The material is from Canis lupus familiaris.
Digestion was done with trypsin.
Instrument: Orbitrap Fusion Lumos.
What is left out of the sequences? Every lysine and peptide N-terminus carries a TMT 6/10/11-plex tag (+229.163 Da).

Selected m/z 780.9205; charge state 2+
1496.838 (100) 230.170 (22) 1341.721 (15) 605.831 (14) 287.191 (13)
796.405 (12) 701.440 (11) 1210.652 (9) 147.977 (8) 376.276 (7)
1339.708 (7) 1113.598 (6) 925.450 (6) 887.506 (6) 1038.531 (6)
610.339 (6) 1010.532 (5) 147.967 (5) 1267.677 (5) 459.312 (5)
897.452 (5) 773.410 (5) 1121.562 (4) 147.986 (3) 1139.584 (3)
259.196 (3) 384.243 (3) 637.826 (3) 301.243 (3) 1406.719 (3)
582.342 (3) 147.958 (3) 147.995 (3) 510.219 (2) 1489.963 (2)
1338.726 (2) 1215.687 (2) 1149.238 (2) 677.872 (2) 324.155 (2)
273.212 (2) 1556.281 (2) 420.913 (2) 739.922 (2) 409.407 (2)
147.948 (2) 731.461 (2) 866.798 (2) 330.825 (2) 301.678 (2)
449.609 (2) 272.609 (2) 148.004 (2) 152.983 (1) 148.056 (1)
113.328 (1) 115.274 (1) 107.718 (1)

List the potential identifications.
* GPPEADELM(ox)K (99%)

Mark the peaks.
230.170 (tag ion), 259.196 (a1), 287.191 (b1), 376.276 (y1), 384.243 (b2), 459.312 (y2-CH4SO), 582.342 (a4), 605.831 (y9-CH4SO^2+), 610.339 (b4), 637.826 (y9^2+), 701.440 (y4-CH4SO), 796.405 (b6), 887.506 (y6-CH4SO), 897.452 (a7), 925.450 (b7), 1010.532 (a8), 1038.531 (b8), 1113.598 (y8-CH4SO), 1121.562 (b9-CH4SO), 1210.652 (y9-CH4SO)

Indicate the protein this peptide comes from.
Glucose-6-phosphate 1-dehydrogenase (G6PD, A0A8I3Q7C5), residues 528 to 537; the same sequence is also encoded elsewhere (other genes: 2).